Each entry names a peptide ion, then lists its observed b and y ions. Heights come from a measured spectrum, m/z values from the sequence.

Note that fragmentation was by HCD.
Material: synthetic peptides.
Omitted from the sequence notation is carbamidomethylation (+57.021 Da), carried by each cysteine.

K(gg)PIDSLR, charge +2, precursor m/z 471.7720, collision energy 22
175.119	11% = y1
288.203	1% = y2
340.198	26% = b2
350.703	7% = y6²⁺
375.235	31% = y3
453.282	25% = b3
490.262	34% = y4
568.309	24% = b4
603.346	43% = y5
655.341	2% = b5
700.399	100% = y6
768.425	10% = b6

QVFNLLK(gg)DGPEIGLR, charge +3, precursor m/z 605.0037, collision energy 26
175.119	10% = y1
228.134	34% = b2
288.203	5% = y2
342.706	53% = y6²⁺
345.224	48% = y3
371.216	17% = y7²⁺
375.203	17% = b3
428.730	12% = y8²⁺
458.309	30% = y4
489.246	3% = b4
536.793	4% = b8²⁺
549.799	80% = y9²⁺
565.304	5% = b9²⁺
587.351	15% = y5
602.330	20% = b5
606.341	95% = y10²⁺
662.883	35% = y11²⁺
678.351	6% = b11²⁺
684.404	65% = y6
715.414	16% = b6
719.904	37% = y12²⁺
741.425	73% = y7
763.404	12% = b13²⁺
793.438	100% = y13²⁺
842.973	9% = y14²⁺
856.452	93% = y8
1098.590	22% = y9
1211.674	5% = y10

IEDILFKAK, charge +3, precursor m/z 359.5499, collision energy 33
147.113	47% = y1
218.150	72% = y2
243.134	15% = b2
303.702	6% = y5²⁺
346.245	62% = y3
358.161	49% = b3
360.244	2% = y6²⁺
471.245	6% = b4
493.313	100% = y4
584.329	9% = b5
606.397	88% = y5
719.481	12% = y6
834.508	6% = y7

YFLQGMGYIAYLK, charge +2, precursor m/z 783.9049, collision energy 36
147.113	24% = y1
260.197	28% = y2
311.139	100% = b2
423.260	34% = y3
424.223	6% = b3
494.297	49% = y4
508.268	2% = y9²⁺
607.381	21% = y5
770.445	8% = y6
827.466	28% = y7
958.507	7% = y8
1015.528	41% = y9
1143.587	10% = y10
1256.671	9% = y11

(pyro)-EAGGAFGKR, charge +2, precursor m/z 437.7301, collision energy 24
175.119	32% = y1
183.076	13% = b2
240.098	4% = b3
254.156	11% = y4²⁺
289.674	21% = y5²⁺
297.119	81% = b4
303.214	10% = y2
318.185	28% = y6²⁺
346.696	100% = y7²⁺
360.235	98% = y3
368.156	84% = b5
382.214	14% = y8²⁺
507.304	84% = y4
515.225	9% = b6
572.246	3% = b7
578.341	15% = y5
635.362	4% = y6
692.384	8% = y7

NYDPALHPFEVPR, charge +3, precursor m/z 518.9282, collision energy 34
175.119	4% = y1
272.172	6% = y2
278.114	11% = b2
371.240	9% = y3
372.706	18% = y6²⁺
393.140	4% = b3
441.235	15% = y7²⁺
497.777	4% = y8²⁺
500.283	9% = y4
533.296	5% = y9²⁺
581.822	49% = y10²⁺
639.336	5% = y11²⁺
647.351	11% = y5
720.867	1% = y12²⁺
744.404	100% = y6
881.463	19% = y7
994.547	8% = y8
1065.584	2% = y9
1162.637	1% = y10

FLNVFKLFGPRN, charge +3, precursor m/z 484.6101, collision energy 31
261.160	36% = b2
375.203	18% = b3
416.245	24% = y7²⁺
443.236	80% = y4
489.780	30% = y8²⁺
539.314	19% = y9²⁺
590.305	100% = y5
596.335	64% = y10²⁺
652.877	28% = y11²⁺
703.389	97% = y6
831.484	46% = y7
978.552	62% = y8

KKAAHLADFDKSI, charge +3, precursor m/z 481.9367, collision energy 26
110.071	2% = Imm-H
129.102	100% = b2²⁺
132.102	18% = y1
219.134	55% = y2
257.197	6% = b2
268.669	21% = b5²⁺
325.211	67% = b6²⁺
328.234	2% = b3
347.229	14% = y3
360.729	40% = b7²⁺
398.198	1% = y7²⁺
399.271	2% = b4
418.243	23% = b8²⁺
454.740	10% = y8²⁺
462.256	7% = y4
491.777	6% = b9²⁺
523.269	5% = y9²⁺
536.330	28% = b5
549.291	30% = b10²⁺
558.788	3% = y10²⁺
594.306	23% = y11²⁺
609.324	15% = y5
613.338	36% = b11²⁺
656.854	11% = b12²⁺
658.354	43% = y12²⁺
720.452	1% = b7
724.351	25% = y6
795.388	31% = y7
835.478	2% = b8
908.472	6% = y8
982.547	2% = b9
1097.574	7% = b10

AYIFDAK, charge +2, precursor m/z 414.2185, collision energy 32
147.113	22% = y1
218.150	100% = y2
235.108	37% = b2
333.177	51% = y3
348.192	2% = b3
480.245	80% = y4
593.329	92% = y5
756.393	11% = y6

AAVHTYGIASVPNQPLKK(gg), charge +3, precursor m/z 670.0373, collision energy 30
261.156	12% = y1
300.197	2% = y4²⁺
379.209	8% = b4
389.251	15% = y2
407.216	5% = b8²⁺
421.248	1% = y6²⁺
442.735	5% = b9²⁺
469.775	87% = y7²⁺
480.257	10% = b5
486.251	6% = b10²⁺
502.335	4% = y3
519.309	2% = y8²⁺
599.388	70% = y4
643.320	10% = b6
700.341	24% = b7
705.362	2% = b14²⁺
727.446	7% = y5
813.425	34% = b8
841.489	15% = y6
884.462	26% = b9
938.542	100% = y7
971.495	29% = b10
1037.610	1% = y8
1070.563	10% = b11
1124.642	2% = y9

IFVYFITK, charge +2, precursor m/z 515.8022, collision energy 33
147.113	7% = y1
248.160	33% = y2
261.160	49% = b2
360.228	5% = b3
361.245	26% = y3
459.260	4% = y7²⁺
508.313	28% = y4
523.292	6% = b4
670.360	4% = b5
671.376	55% = y5
770.445	100% = y6
917.513	56% = y7